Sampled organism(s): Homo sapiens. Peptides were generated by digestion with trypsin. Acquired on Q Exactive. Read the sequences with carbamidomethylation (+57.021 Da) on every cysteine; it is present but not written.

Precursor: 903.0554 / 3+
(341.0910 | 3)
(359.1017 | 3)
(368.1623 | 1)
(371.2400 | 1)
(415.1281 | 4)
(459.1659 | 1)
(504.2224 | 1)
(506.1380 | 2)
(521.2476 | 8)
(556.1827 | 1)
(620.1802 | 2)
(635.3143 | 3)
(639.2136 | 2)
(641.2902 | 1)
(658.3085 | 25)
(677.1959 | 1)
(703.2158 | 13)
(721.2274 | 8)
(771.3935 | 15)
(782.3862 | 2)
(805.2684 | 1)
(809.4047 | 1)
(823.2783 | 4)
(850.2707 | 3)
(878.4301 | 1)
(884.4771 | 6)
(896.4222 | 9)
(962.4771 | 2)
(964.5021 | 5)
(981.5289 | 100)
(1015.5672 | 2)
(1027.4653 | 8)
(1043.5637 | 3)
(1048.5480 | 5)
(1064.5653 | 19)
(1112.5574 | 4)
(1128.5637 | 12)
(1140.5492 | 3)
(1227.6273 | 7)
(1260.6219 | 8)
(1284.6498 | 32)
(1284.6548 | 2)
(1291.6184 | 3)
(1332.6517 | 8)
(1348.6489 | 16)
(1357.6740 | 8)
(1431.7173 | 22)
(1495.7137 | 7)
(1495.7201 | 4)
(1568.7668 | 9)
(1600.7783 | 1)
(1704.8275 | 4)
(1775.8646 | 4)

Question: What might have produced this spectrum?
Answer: [Gln->pyro-Glu]-QSCM[Oxidation]NTFASWFGYM[Oxidation]PLIHSQMR, 99%

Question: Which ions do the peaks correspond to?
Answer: 341.0910 = b3-H2O; 359.1017 = b3; 368.1623 = int FGY; 504.2224 = y4-NH3; 506.1380 = b4; 521.2476 = y4; 556.1827 = b5-CH4SO; 620.1802 = b5; 658.3085 = y5; 703.2158 = b6-H2O; 721.2274 = b6; 771.3935 = y6; 884.4771 = y7; 964.5021 = y8-NH3; 981.5289 = y8; 1064.5653 = y9-CH4SO; 1128.5637 = y9; 1227.6273 = y10-CH4SO; 1284.6498 = y11-CH4SO; 1291.6184 = y10; 1348.6489 = y11; 1431.7173 = y12-CH4SO; 1495.7201 = y12; 1704.8275 = y14-CH4SO; 1775.8646 = y15-CH4SO